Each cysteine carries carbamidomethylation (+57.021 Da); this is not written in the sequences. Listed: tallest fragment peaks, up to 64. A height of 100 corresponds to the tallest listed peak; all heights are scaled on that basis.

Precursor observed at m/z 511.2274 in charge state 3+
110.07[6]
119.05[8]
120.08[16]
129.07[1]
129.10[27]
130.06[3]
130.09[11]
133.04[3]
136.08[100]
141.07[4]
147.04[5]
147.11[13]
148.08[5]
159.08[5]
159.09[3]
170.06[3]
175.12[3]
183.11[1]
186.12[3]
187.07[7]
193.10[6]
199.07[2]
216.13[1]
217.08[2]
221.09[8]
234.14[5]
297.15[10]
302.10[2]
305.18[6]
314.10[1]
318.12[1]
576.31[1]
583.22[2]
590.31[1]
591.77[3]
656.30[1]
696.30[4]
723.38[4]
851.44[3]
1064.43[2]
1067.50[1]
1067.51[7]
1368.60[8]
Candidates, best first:
1. YGEDSEQFRDASK (near certain)
PTMs: none
Elemental formula: C64H94N18O26
Calculated mass: 1530.6587 Da
Cleavages seen: 10 of 12
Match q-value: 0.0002
Protein match: Renin receptor (ATP6AP2, O75787)
Protein positions: 226-238
Taxon: Homo sapiens
Labelled peaks: {"120.08": "imm F", "129.10": "y1-H2O", "130.09": "y1-NH3", "136.08": "imm Y", "141.07": "internal AS-H2O", "147.11": "y1", "159.08": "internal AS", "187.07": "internal GE", "193.10": "a2", "199.07": "internal SE-H2O", "216.13": "y2-H2O", "217.08": "internal SE", "221.09": "b2", "234.14": "y2", "302.10": "internal GED", "305.18": "y3", "576.31": "y5", "591.77": "y10++", "656.30": "y11++", "723.38": "y6", "851.44": "y7", "1067.51": "y9", "1368.60": "y12"}

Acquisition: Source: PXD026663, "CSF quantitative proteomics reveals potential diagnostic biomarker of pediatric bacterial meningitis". Sample organism: Homo sapiens. Experimental condition: material: cerebrospinal fluid. The peptides come from proteins digested with trypsin. Spectra from Q Exactive. The peak lists were processed by MaxQuant, which moves fragments of known charge to their 1+ m/z.